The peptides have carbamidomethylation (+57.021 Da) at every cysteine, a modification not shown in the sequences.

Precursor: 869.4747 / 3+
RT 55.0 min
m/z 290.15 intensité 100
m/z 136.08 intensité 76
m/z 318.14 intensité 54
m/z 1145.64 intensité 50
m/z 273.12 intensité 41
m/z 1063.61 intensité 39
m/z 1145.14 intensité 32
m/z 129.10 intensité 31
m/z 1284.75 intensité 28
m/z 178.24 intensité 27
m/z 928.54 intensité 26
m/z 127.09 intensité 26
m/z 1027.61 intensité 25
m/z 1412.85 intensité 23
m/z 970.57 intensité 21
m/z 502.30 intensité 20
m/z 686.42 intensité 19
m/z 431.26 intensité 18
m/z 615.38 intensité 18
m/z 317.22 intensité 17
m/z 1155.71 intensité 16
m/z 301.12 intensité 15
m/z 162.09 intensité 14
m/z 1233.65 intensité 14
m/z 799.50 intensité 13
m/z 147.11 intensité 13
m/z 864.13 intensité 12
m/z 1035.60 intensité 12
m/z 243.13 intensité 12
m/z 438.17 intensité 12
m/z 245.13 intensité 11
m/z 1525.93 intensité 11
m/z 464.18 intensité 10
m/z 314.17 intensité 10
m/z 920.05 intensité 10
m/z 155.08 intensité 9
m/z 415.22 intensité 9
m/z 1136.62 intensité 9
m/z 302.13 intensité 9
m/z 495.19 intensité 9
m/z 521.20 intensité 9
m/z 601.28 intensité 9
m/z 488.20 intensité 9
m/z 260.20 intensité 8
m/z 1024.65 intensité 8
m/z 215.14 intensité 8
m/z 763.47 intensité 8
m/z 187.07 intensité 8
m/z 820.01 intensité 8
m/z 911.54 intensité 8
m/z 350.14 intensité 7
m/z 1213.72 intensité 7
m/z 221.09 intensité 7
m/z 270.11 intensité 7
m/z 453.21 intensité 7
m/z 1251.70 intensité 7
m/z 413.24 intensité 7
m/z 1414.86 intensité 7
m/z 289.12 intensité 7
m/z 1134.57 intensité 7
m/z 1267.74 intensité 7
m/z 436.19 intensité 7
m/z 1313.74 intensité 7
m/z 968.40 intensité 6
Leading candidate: (+26.02)-QYYGETAEILKEKVELALANGLK (favoured)
Neutral mass: 2605.402 Da
Ions assigned:
a1 127.09
y1-H2O 129.10
imm Y 136.08
y1 147.11
b1 155.08
GE internal 187.07
EI-CO internal 215.14
YG internal 221.09
EI internal 243.13
y2 260.20
a2 290.15
b2-NH3 301.12
ETA internal 302.13
AEI internal 314.17
y3 317.22
b2 318.14
YGE internal 350.14
VELA internal 413.24
TAEI internal 415.22
y4 431.26
a3 453.21
b3-NH3 464.18
y5 502.30
b4-NH3 521.20
y6 615.38
y7 686.42
y14²⁺ 763.47
y8 799.50
y15²⁺ 820.01
y17-NH3²⁺ 911.54
y17²⁺ 920.05
y9 928.54
b8 968.40
y18²⁺ 970.57
y10 1027.61
y20²⁺ 1063.61
y21-NH3²⁺ 1136.62
y21²⁺ 1145.14
y21²⁺ iso1 1145.64
y11 1155.71
y12-NH3 1267.74
y12 1284.75
y13 1412.85
y14 1525.93

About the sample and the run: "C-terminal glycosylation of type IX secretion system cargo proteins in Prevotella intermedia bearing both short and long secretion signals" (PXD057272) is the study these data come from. The sample analysed here came from Prevotella intermedia ATCC 25611 = DSM 20706. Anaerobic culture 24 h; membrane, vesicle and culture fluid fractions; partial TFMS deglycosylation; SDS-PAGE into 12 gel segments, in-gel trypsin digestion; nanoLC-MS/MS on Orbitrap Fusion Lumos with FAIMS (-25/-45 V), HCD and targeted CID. Experimental condition: strain: ATCC 25611; medium: brain-heart infusion and tryptic soy broth with hemin, vitamin K and cysteine; time: 24 h growth. The protease here was trypsin. Instrument for these spectra: Orbitrap Fusion Lumos.